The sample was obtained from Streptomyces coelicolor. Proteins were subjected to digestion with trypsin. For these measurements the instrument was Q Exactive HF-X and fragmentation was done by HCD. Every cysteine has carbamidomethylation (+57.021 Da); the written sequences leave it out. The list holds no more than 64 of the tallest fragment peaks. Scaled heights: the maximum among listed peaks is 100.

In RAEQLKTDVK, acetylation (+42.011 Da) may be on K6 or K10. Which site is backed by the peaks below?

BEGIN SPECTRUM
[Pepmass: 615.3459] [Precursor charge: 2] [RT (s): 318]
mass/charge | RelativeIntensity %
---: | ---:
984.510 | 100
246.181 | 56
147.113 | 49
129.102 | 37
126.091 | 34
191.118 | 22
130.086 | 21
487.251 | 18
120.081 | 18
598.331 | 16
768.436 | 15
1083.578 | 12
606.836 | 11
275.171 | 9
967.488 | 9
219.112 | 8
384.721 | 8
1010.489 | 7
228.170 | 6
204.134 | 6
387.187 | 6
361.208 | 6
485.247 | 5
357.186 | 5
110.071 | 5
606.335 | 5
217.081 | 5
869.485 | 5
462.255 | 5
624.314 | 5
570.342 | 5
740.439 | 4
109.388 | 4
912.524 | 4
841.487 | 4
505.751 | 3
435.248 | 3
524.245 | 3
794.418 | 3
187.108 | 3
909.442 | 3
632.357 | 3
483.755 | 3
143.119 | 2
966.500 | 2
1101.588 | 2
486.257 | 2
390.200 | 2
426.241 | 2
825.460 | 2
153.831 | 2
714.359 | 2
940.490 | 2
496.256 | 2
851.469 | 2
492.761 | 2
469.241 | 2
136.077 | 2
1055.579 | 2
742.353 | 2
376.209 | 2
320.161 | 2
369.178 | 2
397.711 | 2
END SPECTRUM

Position of the modification: K6. Written out: RAEQLK(ac)TDVK. y1 at 147.113, y2 at 246.181 and b8 at 984.510 can be matched with the modification on K6, but not with it on K10.

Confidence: 0.99
Fragment ions:
- y1 +K, 147.113
- y2 +V, 246.181
- y3 +D, 361.208
- y4 +T, 462.255
- y5 +K(ac), 632.357
- b3 +RAE, 357.186
- b4 +Q, 485.247
- b5 +L, 598.331
- b6 +K(ac), 768.436
- b6++, 384.721
- b7 +T, 869.485
- b7++, 435.248
- b8 +D, 984.510
- b8++, 492.761
- b9 +V, 1083.578
- y1-H2O, 129.102
- y1-NH3, 130.086
- y2-H2O, 228.170
- y9-H2O, 1055.579
- b6-NH3++, 376.209
- b7-H2O, 851.469
- b7-H2O++, 426.241
- b8-H2O, 966.500
- b8-NH3, 967.488
- b8-H2O++, 483.755
- a6, 740.439
- a7, 841.487
- p-H2O++, 606.335
- p-NH3++, 606.836
- int TD, 217.081
- int K(ac)TD-H2O, 369.178
- int K(ac)TD, 387.187
- int K(ac)TDV, 486.257
- imm. K(ac)-NH3, 126.091
- imm. K(ac), 143.119